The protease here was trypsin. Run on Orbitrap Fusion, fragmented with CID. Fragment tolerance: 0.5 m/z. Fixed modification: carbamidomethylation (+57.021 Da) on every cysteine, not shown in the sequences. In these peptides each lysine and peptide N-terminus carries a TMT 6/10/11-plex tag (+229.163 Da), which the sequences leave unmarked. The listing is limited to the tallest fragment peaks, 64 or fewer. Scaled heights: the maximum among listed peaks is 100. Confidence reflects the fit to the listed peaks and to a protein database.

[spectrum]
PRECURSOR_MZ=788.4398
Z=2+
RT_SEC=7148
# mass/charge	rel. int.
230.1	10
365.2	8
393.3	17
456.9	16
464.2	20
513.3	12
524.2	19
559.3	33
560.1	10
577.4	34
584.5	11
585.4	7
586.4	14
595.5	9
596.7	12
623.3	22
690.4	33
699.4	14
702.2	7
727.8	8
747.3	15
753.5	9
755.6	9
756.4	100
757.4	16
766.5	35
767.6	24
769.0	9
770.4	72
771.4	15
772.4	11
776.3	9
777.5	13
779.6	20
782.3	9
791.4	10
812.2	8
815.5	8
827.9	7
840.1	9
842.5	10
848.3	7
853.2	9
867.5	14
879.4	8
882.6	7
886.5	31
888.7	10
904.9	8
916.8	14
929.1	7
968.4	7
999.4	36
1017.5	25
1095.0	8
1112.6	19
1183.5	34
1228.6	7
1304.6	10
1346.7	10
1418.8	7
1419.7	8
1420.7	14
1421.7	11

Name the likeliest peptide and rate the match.
YAILTPETWPR (confident, 99%)

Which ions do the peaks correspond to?
999.4: y8; 577.4: b3; 1183.5: y10; 559.3: y4; 690.4: b4; 886.5: y7; 1017.5: b7; 464.2: b2; 779.6: prec-H2O++; 1112.6: y9; 393.3: b1; 1304.6: b9; 888.7: b6; 560.1: y4 isotope; 791.4: b5; 365.2: a1